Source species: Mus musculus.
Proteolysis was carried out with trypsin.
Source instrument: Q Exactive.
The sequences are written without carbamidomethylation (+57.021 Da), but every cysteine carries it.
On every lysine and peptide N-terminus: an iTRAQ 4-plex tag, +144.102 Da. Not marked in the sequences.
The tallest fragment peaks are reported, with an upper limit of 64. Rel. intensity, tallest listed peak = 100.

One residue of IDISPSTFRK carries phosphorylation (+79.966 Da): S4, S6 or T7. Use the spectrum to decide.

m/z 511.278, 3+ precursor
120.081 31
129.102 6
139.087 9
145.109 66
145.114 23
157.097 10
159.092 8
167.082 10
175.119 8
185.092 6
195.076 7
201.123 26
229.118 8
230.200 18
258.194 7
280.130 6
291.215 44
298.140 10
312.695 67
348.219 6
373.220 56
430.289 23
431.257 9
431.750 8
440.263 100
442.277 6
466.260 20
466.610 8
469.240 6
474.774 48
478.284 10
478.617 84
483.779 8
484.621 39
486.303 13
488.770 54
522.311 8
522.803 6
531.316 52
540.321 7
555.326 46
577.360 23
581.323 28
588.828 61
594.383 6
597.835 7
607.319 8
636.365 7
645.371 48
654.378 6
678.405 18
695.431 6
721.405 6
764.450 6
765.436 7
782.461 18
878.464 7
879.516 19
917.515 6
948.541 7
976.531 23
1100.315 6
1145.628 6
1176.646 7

Modification at S4 explains y6²⁺ at 440.263, y5 at 782.461 and y6 at 879.516; modification at S6 does not. y6²⁺ at 440.263, y5 at 782.461 and y6 at 879.516: consistent with S4, not with T7. The residue carrying it is S4: IDIS(+79.97)PSTFRK.

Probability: 99%
Assignments:
y6²⁺	440.263
p-H3PO4³⁺	478.617
cleaved tag	145.109
y9-H3PO4²⁺	588.828
b2	373.220
y8-H3PO4²⁺	531.316
y7-H3PO4²⁺	474.774
b4-H3PO4	555.326
y1	291.215
imm(F)	120.081
int DI-CO	201.123
y3-NH3	577.360
y2-NH3	430.289
y6	879.516
y5	782.461
a1	230.200
y4-NH3	678.405
b3	486.303
int PS-CO	157.097
int PS-H2O	167.082
y6-H2O²⁺	431.257
int DI	229.118
y6-NH3²⁺	431.750
y9-H3PO4	1176.646
y5-NH3	765.436
y7-H3PO4	948.541
b1	258.194
y4	695.431
y5-H2O	764.450
y4²⁺	348.219
y3	594.383
int PS	185.092